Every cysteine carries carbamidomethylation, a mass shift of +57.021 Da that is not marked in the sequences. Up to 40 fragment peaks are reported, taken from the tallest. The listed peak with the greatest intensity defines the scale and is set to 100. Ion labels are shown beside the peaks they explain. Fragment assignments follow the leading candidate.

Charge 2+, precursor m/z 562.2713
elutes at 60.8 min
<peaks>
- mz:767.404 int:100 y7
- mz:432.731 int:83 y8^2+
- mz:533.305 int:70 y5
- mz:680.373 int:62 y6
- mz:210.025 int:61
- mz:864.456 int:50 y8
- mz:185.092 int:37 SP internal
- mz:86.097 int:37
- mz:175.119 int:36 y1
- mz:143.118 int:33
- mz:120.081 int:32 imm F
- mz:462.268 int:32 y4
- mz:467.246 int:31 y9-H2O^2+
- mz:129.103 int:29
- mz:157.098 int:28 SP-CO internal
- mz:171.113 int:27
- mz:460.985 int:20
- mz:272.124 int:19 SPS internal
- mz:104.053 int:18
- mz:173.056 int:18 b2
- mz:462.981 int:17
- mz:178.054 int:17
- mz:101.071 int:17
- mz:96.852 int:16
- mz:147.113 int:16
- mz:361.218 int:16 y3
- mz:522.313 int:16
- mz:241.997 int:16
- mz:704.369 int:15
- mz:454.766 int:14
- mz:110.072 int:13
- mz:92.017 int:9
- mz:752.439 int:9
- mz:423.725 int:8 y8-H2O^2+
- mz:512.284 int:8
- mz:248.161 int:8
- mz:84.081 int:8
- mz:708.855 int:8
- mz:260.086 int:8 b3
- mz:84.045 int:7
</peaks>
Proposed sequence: GDSPSFATSVR [very high, 99%]
Mass error: -2.2 ppm; Bonds covered: 8 of 10; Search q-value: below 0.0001; Protein: Bifunctional alpha/beta hydrolase/class I SAM-dependent methyltransferase (PA2540, Q9I0U4); Residues: 79-89; Taxon: Pseudomonas aeruginosa

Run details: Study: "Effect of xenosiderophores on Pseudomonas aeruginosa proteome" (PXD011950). The biological material was derived from Pseudomonas aeruginosa PAO1. Sample details: strain: PAO1; material: cell lysate; medium: iron-starvation medium. Proteins were subjected to digestion with trypsin. The measurements were made on Q Exactive.